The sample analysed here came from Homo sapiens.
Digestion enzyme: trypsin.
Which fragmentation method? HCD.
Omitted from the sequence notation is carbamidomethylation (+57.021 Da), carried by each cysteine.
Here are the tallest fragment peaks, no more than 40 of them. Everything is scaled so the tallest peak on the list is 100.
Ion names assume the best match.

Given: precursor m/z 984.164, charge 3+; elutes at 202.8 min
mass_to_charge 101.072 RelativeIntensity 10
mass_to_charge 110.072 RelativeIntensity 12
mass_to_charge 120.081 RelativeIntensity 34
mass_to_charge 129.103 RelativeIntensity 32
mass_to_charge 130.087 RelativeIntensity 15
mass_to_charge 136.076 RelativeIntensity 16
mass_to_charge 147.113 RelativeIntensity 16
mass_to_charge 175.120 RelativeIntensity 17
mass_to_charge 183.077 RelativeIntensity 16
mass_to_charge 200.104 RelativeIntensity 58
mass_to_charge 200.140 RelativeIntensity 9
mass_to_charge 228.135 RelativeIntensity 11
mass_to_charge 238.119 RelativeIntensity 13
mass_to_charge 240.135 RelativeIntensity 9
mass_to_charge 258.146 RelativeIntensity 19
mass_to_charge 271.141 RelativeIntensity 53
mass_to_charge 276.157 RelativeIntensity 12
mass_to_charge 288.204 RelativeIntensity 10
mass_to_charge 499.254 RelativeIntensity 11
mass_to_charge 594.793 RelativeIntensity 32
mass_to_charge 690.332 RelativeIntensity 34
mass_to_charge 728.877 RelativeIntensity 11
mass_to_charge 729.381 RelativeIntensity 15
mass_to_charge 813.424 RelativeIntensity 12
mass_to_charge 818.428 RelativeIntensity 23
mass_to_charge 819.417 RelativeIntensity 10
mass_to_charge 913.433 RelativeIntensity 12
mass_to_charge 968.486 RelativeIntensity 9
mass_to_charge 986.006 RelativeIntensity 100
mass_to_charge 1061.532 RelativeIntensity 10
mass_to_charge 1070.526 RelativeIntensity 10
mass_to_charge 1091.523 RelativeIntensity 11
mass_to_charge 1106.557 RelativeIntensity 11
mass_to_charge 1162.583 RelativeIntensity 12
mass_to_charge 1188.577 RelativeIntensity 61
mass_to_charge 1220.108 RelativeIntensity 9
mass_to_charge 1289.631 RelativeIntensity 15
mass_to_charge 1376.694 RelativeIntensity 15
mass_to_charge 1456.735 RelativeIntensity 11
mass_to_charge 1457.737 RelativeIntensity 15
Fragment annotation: 147.113 is y1, 276.157 is y2, 690.332 is y6, 818.428 is y7, 1091.523 is y10, 1188.577 is y11, 594.793 is y11++, 1289.631 is y12, 200.104 is b2, 271.141 is b3, 129.103 is y1-H2O, 130.087 is y1-NH3, 258.146 is y2-H2O, 1061.532 is y19-NH3++, 183.077 is b2-NH3, 499.254 is PGTDK internal, 101.072 is imm Q, 120.081 is imm F
Assignment: AQALEDLAGFKELFQTPGTDKPTTDEK
How sure: probable
PTMs: none | Elemental formula: C130H204N32O46 | Bond coverage: 9 of 26 | Source protein: Proliferation marker protein Ki-67 (MKI67, P46013) | Protein positions: 2310-2336 | Organism: Homo sapiens | Residues the ladder does not order: A1-Q2, L4-Q15, G18-D20, P22-D25